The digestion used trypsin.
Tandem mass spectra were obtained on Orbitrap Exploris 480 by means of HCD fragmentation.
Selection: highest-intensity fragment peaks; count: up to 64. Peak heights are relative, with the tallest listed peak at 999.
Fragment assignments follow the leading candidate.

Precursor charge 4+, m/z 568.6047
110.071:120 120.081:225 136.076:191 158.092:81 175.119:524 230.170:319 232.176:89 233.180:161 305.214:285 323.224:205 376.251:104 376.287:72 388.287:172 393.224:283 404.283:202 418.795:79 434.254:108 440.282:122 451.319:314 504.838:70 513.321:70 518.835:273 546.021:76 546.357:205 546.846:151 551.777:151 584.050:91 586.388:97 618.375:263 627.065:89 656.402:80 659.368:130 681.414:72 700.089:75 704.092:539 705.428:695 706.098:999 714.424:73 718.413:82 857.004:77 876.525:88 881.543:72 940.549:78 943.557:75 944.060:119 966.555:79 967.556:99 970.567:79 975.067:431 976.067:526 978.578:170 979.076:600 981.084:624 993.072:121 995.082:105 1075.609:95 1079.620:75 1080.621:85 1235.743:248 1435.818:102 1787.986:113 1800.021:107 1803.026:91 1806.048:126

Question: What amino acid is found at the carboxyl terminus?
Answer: R (arginine).

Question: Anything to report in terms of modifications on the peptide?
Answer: Yes, the following: a TMTpro tag on the N-terminus, a TMTpro tag on K2 and a TMTpro tag on K7.

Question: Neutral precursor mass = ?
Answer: In daltons, 2270.390, from (m/z − 1.00728) × 4.

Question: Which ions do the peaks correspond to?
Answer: 120.081 = imm(F), 158.092 = y1-NH3, 175.119 = y1, 305.214 = intact tag, 376.287 = a1, 393.224 = y3, 404.283 = b1, 418.795 = b2++, 518.835 = b4++, 546.357 = b7+++, 584.050 = b8+++, 618.375 = y8++, 627.065 = b9+++, 718.413 = y10++, 1235.743 = y8, 1435.818 = y10

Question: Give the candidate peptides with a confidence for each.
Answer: [TMTpro]-VK[TMTpro]AEPAK[TMTpro]IEAFR
Estimated probability: 0.99

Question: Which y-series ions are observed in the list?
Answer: y1, y3, y8 and y10.

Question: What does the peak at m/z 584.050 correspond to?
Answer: The ion observed at m/z 584.050 is b8+++. It represents the first 8 residues (VKAEPAKI), charge 3+.

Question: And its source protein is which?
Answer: Phosphoglycerate kinase 1 (PGK1, P00558), residues 140 to 151.